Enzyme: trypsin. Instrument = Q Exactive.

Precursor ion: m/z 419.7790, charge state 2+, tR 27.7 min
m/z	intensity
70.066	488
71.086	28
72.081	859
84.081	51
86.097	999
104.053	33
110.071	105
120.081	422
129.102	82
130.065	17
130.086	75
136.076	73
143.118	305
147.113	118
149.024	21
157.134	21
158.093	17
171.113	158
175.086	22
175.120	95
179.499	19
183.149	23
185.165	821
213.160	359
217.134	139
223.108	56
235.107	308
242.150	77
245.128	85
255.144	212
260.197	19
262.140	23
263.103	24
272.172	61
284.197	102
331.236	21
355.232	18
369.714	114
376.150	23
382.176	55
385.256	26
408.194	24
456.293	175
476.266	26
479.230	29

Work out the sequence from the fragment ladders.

With a charge of 2+, the precursor at m/z 419.7790 amounts to 837.543 Da as a neutral molecule.

Reading the y ions from the C-terminus, with water plus a proton (19.018) as the start:
y1 175.120: +156.102 = R
y2 272.172: +97.052 = P
y3 385.256: +113.084 = L/I
y4 456.293: +71.037 = A
Between the last y ion and the whole peptide (MH+): 382.26 = an unassigned stretch

b ions read from the N-terminal end; the starting point is a proton (1.007):
b2 213.160: +212.153 = a gap consistent with L/I + V
b3 284.197: +71.037 = A

Across the two ladders, b 284.197 to the complement of y 456.293: 99.07 = V

Sequence with mass gaps: [212.153]AVALPR. Any L could be I.

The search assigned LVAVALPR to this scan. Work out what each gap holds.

LV accounts for the 212.153 gap (calc. 212.152).
The whole peptide comes to 837.544 Da, against 837.543 measured.

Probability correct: 0.95
Identified fragments:
70.066: imm(P)
72.081: imm(V)
86.097: imm(L/I)
143.118: int(VA-CO)
158.093: y1-NH3
171.113: int(VA)
175.120: y1
185.165: a2
213.160: b2
242.150: int(AVA)
255.144: y2-NH3
272.172: y2
284.197: b3
355.232: int(AVAL)
385.256: y3
456.293: y4